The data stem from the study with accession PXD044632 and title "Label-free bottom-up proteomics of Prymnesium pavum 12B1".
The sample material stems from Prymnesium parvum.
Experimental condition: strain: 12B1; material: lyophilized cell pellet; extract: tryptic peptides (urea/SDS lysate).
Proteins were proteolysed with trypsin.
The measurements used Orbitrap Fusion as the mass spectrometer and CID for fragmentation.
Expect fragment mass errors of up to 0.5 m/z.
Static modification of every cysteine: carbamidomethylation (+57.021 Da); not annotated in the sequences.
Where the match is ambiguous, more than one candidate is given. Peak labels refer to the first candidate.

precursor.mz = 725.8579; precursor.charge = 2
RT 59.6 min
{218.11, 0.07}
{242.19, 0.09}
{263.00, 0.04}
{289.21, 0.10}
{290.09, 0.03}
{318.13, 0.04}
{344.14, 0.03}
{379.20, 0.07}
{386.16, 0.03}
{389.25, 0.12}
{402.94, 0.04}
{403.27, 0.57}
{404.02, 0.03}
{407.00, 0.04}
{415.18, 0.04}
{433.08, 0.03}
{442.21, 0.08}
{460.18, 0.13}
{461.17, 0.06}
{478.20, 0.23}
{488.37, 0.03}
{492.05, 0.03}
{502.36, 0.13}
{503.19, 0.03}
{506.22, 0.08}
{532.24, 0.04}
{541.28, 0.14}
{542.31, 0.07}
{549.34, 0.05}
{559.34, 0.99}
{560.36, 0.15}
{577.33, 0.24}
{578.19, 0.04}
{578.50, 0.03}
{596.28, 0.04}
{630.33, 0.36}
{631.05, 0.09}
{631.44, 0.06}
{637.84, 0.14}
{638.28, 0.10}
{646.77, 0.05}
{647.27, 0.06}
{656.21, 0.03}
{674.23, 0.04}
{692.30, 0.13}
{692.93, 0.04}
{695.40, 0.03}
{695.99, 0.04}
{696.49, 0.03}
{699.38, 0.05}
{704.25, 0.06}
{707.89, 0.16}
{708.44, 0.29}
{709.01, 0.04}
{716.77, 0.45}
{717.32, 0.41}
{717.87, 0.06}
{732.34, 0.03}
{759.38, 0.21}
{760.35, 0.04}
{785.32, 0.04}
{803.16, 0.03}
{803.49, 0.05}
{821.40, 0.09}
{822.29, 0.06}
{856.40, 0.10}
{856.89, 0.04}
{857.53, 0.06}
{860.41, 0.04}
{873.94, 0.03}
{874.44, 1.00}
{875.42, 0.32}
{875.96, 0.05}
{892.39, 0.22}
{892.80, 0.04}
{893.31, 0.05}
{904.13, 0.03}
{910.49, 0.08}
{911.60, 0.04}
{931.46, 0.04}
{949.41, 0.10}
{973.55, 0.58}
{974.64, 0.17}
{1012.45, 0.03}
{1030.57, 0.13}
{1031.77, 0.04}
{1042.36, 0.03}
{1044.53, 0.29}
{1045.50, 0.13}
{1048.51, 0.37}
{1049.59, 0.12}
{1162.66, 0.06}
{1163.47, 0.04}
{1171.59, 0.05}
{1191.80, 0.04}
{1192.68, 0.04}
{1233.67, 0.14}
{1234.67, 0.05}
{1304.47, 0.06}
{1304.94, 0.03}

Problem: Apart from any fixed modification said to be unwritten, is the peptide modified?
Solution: No modifications to list.

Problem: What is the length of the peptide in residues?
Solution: It has 15 residues.

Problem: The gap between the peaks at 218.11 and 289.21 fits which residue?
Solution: A residue mass of 71.04, that of alanine (A), matches the observed gap of 71.10.

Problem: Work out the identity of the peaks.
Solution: y(2) (218.11) | b(3)-H2O (242.19) | y(3) (289.21) | a(4) (379.20) | b(4)-H2O (389.25) | y(4) (403.27) | b(5)-H2O (460.18) | b(5) (478.20) | y(5) (502.36) | y(5) 13C (503.19) | y(6)-H2O (541.28) | a(6) (549.34) | y(6) (559.34) | y(6) 13C (560.36) | b(6) (577.33) | b(6) 13C (578.19) | y(12)^2 (596.28) | y(7) (630.33) | y(13)-H2O^2 (637.84) | b(7)-H2O (674.23) | b(7) (692.30) | p-H2O^2 (716.77) | y(8) (759.38) | y(8) 13C (760.35) | b(8) (821.40) | b(8) 13C (822.29) | y(9)-H2O (856.40) | y(9) (874.44) | y(9) 13C (875.42) | b(9) (892.39) | b(10)-H2O (931.46) | b(10) (949.41) | y(10) (973.55) | y(10) 13C (974.64) | b(11)-H2O (1030.57) | b(11)-H2O 13C (1031.77) | y(11) (1044.53) | y(11) 13C (1045.50) | b(11) (1048.51) | b(11) 13C (1049.59) | b(12) (1162.66) | b(12) 13C (1163.47) | b(13) (1233.67) | b(13) 13C (1234.67)

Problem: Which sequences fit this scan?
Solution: ASTFAVDEAGVNAAK - very high

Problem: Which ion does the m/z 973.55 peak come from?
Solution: m/z 973.55 represents y(10), namely the last 10 residues (VDEAGVNAAK), charge 1+.

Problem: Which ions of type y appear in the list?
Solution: y2, y3, y4, y5, y6, y7, y8, y9, y10, y11 and y12.

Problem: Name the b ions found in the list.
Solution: b5, b6, b7, b8, b9, b10, b11, b12 and b13.